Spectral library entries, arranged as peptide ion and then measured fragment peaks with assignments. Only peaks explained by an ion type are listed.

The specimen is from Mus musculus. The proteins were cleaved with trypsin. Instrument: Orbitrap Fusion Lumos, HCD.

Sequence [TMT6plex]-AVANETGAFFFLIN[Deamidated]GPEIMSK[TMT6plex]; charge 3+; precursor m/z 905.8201
[120.0806,814] = imm(F)
[227.1023,135] = internal PE
[230.1699,276] = whole tag
[267.1491,104] = internal FF-CO
[295.1439,91] = internal FF
[340.1864,58] = internal PEI
[376.2756,255] = y1
[399.2215,161] = internal LIN[Deamidated]G
[400.2756,105] = b2
[463.3077,311] = y2
[471.3130,114] = b3
[585.3557,115] = b4
[594.3483,432] = y3
[707.4320,216] = y4
[714.3985,237] = b5
[815.4462,134] = b6
[836.4744,63] = y5
[872.4673,317] = b7
[915.5121,133] = y6-H2O
[933.5274,300] = y6
[943.5041,999] = b8
[990.5485,393] = y7
[1062.5785,82] = a9
[1087.5660,65] = y8-H2O
[1088.5601,66] = y8-H2O iso1
[1090.5724,496] = b9
[1105.5754,446] = y8
[1218.6598,124] = y9
[1237.6417,254] = b10
[1384.7085,94] = b11
[1385.7114,123] = b11 iso1
Confidence in the match: very high, 99%

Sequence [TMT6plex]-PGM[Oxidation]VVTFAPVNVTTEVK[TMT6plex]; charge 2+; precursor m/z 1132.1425
[230.1700,999] = whole tag
[311.1713,127] = internal PVN
[376.2757,659] = y1
[384.2449,188] = b2
[467.2820,305] = b3-CH4SO
[475.3445,332] = y2
[531.2803,200] = b3
[566.3502,394] = b4-CH4SO
[604.3865,178] = y3
[630.3497,143] = b4
[665.4183,374] = b5-CH4SO
[705.4346,319] = y4
[766.4664,447] = b6-CH4SO
[806.4818,330] = y5
[830.4675,124] = b6
[913.5345,466] = b7-CH4SO
[977.5313,143] = b7
[984.5715,805] = b8-CH4SO
[1019.5936,205] = y7
[1048.5701,418] = b8
[1100.1432,866] = precursor-CH4SO^2
[1180.6932,135] = b10-CH4SO
[1215.7140,765] = y9
[1286.7507,277] = y10
[1294.7301,103] = b11-CH4SO
[1433.8186,239] = y11
[1534.8633,185] = y12
[1633.9435,148] = y13
Confidence in the match: very high, 98%

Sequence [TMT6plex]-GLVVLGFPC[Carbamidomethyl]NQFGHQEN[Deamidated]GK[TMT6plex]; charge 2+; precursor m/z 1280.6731
[230.1697,272] = whole tag
[287.1914,230] = b1
[372.1334,51] = internal PC[Carbamidomethyl]N
[372.2805,285] = a2
[376.2752,75] = y1
[400.2753,618] = b2
[433.2968,999] = y2
[471.3491,221] = a3
[499.3439,917] = b3
[500.1919,82] = internal PC[Carbamidomethyl]NQ
[548.3235,235] = y3
[570.4178,134] = a4
[598.4123,875] = b4
[647.2593,43] = internal PC[Carbamidomethyl]NQF
[677.3664,118] = y4
[683.5007,53] = a5
[711.4963,406] = b5
[768.5175,649] = b6
[788.3989,93] = y5-NH3
[805.4244,149] = y5
[887.5909,266] = a7
[915.5852,357] = b7
[942.4846,149] = y6
[999.5049,181] = y7
[1146.5732,97] = y8
[1257.6042,46] = y9-NH3
[1645.7572,148] = y12
[1849.8453,50] = y14
Confidence in the match: very high, 99%

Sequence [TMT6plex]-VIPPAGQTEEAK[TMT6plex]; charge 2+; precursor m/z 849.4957
[230.1703,447] = whole tag
[266.1504,28] = internal PPA
[301.2440,341] = a1
[329.2391,913] = b1
[354.1778,24] = internal PAGQ
[376.2763,148] = y1
[414.3284,137] = a2
[442.3234,607] = b2
[447.3134,146] = y2
[451.2302,46] = internal PPAGQ
[576.3561,123] = y3
[580.3126,78] = y9^2
[619.8340,26] = y10-H2O^2
[628.8387,449] = y10^2
[705.3987,87] = y4
[806.4465,149] = y5
[934.5051,42] = y6
[991.5267,175] = y7
[1062.5638,123] = y8
[1141.6064,36] = y9-H2O
[1159.6166,372] = y9
[1238.6587,99] = y10-H2O
[1256.6694,999] = y10
[1369.7529,109] = y11
Confidence in the match: very high, 99%

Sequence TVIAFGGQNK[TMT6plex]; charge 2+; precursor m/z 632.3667
[120.0808,235] = imm(F)
[157.1336,77] = internal IA-CO
[173.1285,620] = a2
[185.1284,115] = internal IA
[185.1649,49] = internal VI-CO
[191.1180,110] = internal AF-CO
[201.1234,598] = b2
[205.0975,40] = internal FG
[213.1598,50] = internal VI
[219.1129,81] = internal AF
[230.1703,466] = whole tag
[284.1972,43] = internal VIA
[314.2077,284] = b3
[376.2760,450] = y1
[385.2449,81] = b4
[473.2921,55] = y2-NH3
[490.3191,410] = y2
[601.3512,73] = y3-NH3
[618.3777,137] = y3
[675.3989,308] = y4
[715.3940,95] = y5-NH3
[732.4204,999] = y5
[862.4631,62] = y6-NH3
[879.4884,615] = y6
[933.4997,53] = y7-NH3
[950.5256,428] = y7
[1063.6096,103] = y8
Confidence in the match: very high, 99%

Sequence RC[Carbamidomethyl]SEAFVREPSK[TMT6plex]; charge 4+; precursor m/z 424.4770
[120.0807,999] = imm(F)
[230.1700,338] = whole tag
[289.1439,83] = a2
[317.1390,170] = b2
[376.1760,339] = a3
[376.2756,432] = y1
[386.1603,164] = b3-H2O
[404.1710,357] = b3
[463.3076,224] = y2
[472.7898,483] = y6^2
[473.2912,551] = y6^2 iso1
[505.2186,535] = a4
[533.2133,743] = b4
[546.3240,331] = y7^2
[560.3599,534] = y3
[576.2554,187] = a5
[581.8423,135] = y8^2
[604.2503,243] = b5
[671.3917,102] = y4-H2O
[689.4022,108] = y4
Confidence in the match: very high, 99%